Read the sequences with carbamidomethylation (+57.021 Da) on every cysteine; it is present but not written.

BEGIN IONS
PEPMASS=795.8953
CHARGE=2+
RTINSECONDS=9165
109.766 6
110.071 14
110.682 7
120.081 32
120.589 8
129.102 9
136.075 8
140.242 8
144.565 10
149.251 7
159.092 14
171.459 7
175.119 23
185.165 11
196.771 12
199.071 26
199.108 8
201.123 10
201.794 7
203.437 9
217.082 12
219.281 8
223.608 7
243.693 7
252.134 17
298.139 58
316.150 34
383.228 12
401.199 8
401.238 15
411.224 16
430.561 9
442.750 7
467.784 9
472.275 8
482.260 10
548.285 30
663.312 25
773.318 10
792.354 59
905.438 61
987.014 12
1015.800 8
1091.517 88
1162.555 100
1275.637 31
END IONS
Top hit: ESVIAWIEDMLER [0.99]
Measured neutral mass: 1589.776 Da
Residues the ladder does not order: E1-S2, M10-E12
Ions assigned: 159.092 = immonium W | 175.119 = y1 | 199.071 = b2-H2O | 217.082 = b2 | 298.139 = b3-H2O | 316.150 = b3 | 411.224 = b4-H2O | 482.260 = b5-H2O | 548.285 = y4 | 663.312 = y5 | 792.354 = y6 | 905.438 = y7 | 1091.517 = y8 | 1162.555 = y9 | 1275.637 = y10

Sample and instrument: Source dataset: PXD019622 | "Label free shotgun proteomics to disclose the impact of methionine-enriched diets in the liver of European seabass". The sample is from Dicentrarchus labrax. Recorded for this sample: material: liver; time: 85 days of feeding. Proteins were digested with trypsin. Acquisition was done on Q Exactive.